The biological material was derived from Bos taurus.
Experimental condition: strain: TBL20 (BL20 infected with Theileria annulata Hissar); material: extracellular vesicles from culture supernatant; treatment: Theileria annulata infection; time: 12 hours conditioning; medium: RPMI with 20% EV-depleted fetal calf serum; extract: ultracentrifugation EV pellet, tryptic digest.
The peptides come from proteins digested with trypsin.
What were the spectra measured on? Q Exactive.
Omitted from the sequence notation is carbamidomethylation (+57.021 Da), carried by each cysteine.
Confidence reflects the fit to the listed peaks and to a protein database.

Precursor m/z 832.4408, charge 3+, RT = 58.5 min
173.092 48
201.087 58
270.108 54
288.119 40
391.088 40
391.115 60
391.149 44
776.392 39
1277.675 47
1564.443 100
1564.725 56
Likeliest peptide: AESLVFVQTDKPIYKPGQTVQF
Reliability: weak
Precursor neutral mass: 2494.301 Da
Labelled peaks: 173.092 a2; 201.087 b2; 270.108 b3-H2O; 288.119 b3; 776.392 y7; 1277.675 y11